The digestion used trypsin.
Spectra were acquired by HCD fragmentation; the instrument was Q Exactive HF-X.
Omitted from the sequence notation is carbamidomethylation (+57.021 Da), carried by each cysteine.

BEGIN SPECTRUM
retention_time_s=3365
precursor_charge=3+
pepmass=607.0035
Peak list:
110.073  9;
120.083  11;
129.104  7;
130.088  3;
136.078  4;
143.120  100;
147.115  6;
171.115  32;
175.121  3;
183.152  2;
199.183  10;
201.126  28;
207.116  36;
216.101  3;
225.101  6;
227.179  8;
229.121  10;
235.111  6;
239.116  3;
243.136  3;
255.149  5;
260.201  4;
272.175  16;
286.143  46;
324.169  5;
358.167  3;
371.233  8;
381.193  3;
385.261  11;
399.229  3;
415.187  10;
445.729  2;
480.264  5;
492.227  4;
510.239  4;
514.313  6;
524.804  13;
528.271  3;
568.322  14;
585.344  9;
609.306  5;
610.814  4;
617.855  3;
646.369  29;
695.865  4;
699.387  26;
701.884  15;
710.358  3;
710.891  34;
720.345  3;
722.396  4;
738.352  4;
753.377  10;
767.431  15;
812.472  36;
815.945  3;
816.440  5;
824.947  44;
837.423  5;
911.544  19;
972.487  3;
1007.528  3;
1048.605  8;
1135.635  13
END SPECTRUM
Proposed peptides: {"GIDIEGVSHVINAEIPR": "secure"}
PTMs: none; Matched intensity: 78%; Bonds covered: 14 of 16; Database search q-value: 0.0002; Residues the ladder does not order: G1-I2, A13-E14
Fragment ions:
H immonium 110.073
a2 143.120
b2 171.115
y1 175.121
int. ID-CO 201.126
int. SH 225.101
int. ID 229.121
int. IE 243.136
y2-NH3 255.149
y2 272.175
b3 286.143
int. VSH 324.169
int. DIE 358.167
a4 371.233
int. GVSH 381.193
y3 385.261
b4 399.229
int. DIEG 415.187
b9-H2O²⁺ 445.729
y9²⁺ 524.804
b5 528.271
y10²⁺ 568.322
y5 585.344
y11²⁺ 617.855
y12²⁺ 646.369
y6 699.387
y13-H2O²⁺ 701.884
y13²⁺ 710.891
y14²⁺ 767.431
y7 812.472
y15-H2O²⁺ 815.945
y15-NH3²⁺ 816.440
y15²⁺ 824.947
y8 911.544
b10 1007.528
y9 1048.605
y10 1135.635